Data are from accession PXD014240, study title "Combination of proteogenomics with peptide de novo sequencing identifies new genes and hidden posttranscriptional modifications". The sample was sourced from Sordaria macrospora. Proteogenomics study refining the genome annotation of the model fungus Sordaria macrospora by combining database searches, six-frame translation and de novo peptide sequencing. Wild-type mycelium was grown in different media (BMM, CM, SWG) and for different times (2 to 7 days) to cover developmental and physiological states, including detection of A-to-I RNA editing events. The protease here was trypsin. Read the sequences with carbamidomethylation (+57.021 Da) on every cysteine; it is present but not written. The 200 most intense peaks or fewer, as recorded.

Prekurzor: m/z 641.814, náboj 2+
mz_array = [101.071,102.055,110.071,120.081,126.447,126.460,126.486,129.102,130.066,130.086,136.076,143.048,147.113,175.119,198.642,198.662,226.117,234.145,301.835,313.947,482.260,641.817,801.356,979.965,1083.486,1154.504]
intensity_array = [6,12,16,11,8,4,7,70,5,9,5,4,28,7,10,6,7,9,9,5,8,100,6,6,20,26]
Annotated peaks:
147.113,y1 +K
234.145,y2 +S
482.260,y4 +FT
1083.486,y9
1154.504,y10 +A
801.356,b7
129.102,y1-H2O
130.086,y1-NH3
102.055,immonium E
120.081,immonium F
Interpretation: KADELEDFTSK (99%)
Calculated monoisotopic mass: 1281.6089 Da | Share of listed intensity explained: 49% | Backbone bonds with an ion: 5 of 10 | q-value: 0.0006 | Taxon: Sordaria macrospora | Measured neutral mass: 1281.613 Da | Order not fixed by the main ion series: D3-D7, F8-T9